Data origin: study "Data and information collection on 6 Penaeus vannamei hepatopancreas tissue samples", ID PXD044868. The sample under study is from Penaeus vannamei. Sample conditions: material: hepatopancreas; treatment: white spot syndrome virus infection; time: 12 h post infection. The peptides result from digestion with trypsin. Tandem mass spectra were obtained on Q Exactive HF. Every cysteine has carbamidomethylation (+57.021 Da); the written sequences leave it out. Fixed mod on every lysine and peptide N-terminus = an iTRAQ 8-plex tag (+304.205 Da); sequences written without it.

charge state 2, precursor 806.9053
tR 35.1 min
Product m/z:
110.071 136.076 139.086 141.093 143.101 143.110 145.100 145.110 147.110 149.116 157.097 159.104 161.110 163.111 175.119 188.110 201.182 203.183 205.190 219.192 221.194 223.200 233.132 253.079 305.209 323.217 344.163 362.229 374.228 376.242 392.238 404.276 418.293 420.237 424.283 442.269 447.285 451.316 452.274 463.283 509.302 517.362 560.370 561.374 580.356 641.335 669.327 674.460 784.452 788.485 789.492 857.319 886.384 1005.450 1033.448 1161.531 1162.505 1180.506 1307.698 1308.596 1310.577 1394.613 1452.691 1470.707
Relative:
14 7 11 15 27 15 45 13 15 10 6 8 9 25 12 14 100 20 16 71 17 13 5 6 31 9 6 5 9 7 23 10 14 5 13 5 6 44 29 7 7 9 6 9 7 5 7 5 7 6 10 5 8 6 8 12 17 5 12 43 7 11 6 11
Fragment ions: 305.209 -> intact tag, 424.283 -> a1, 451.316 -> y1, 452.274 -> b1, 509.302 -> b2, 580.356 -> y2, 641.335 -> a3, 669.327 -> b3, 784.452 -> y4, 886.384 -> b5, 1005.450 -> a6, 1033.448 -> b6, 1161.531 -> y7, 1162.505 -> b7
Candidate: FGCCGFEK
Estimated confidence: 99%
Mods: only the fixed ones | Formula: C57[13C]14H109N17[15N]2O19S2 | Precursor error: -2.4 ppm | Explained intensity: 21% | Cleavages seen: 7 of 7 | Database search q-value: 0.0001 | Protein: Putative tetraspanin-13-like isoform X1 (C7M84_013581, A0A3R7M6B2) | Protein positions: 126-133 | Neutral mass: 1611.796 Da | Specificity: one end was not made by the enzyme